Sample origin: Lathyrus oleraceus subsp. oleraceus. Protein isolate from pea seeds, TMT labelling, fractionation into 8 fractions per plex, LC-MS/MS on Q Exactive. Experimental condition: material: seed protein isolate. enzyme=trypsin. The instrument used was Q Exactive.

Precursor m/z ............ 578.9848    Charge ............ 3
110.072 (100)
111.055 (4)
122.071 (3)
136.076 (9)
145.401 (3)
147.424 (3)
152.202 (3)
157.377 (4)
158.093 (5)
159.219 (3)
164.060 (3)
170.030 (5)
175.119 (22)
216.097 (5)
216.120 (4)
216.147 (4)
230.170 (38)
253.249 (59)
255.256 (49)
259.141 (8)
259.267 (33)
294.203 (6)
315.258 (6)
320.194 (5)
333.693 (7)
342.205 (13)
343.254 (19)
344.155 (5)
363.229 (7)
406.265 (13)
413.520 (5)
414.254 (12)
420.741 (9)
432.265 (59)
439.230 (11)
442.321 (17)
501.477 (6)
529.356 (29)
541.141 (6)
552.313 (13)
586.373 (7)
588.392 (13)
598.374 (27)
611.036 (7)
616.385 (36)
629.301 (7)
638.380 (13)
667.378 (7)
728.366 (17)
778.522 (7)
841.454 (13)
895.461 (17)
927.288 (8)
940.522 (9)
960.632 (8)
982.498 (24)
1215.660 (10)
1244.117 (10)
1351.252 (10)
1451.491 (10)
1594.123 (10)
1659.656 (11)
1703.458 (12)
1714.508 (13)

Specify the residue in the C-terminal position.
Arginine (R).

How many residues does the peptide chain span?
Peptide length = 13 residues.

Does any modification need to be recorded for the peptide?
Yes, the peptide is modified: a TMT 6/10/11-plex tag on the N-terminus.

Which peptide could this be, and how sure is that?
(tmt)-LVSSHSSQQIYTR
ID confidence: 0.99

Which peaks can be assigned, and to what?
110.072 imm(H), 136.076 imm(Y), 158.093 y1-NH3, 175.119 y1, 230.170 intact tag, 259.141 y2-NH3, 315.258 a1, 343.254 b1, 344.155 internal SQQ, 420.741 b6²⁺, 439.230 y3, 442.321 b2, 529.356 b3, 552.313 y4, 588.392 a4, 598.374 b4-H2O, 616.385 b4, 895.461 y7, 982.498 y8

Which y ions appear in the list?
y1, y3, y4, y7 and y8.

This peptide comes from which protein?
40S ribosomal protein S25 (KIW84_050163, A0A9D4WIW7, Pisum sativum), residues 92 to 104.